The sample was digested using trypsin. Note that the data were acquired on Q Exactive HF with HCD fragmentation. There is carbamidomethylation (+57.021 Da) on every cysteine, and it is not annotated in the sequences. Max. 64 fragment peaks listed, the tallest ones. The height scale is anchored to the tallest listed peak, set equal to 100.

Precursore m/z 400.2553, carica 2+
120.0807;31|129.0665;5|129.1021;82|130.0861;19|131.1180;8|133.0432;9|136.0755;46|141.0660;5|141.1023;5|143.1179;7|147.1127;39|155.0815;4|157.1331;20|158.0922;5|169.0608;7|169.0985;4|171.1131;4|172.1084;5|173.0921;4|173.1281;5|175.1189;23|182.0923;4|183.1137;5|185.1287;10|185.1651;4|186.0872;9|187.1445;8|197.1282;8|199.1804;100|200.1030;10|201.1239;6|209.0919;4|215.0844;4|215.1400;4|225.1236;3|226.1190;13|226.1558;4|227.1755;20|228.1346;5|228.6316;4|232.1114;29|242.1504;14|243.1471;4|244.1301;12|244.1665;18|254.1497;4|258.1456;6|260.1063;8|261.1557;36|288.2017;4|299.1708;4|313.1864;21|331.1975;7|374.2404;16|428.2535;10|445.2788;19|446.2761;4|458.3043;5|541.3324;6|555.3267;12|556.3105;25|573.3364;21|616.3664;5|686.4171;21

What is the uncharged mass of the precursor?
First m/z − 1.00728, then × 2: 798.496 Da.

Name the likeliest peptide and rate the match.
ILQALNK 0.99

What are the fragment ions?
{"y1": 147.1127, "y2": 261.1557, "y3": 374.2404, "y4": 445.2788, "y5": 573.3364, "y6": 686.4171, "b2": 227.1755, "y1-H2O": 129.1021, "y1-NH3": 130.0861, "y2-H2O": 243.1471, "y2-NH3": 244.1301, "y4-NH3": 428.2535, "y5-NH3": 556.3105, "a2": 199.1804, "internal-ALN": 299.1708, "internal-LQA": 313.1864}

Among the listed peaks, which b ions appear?
b2.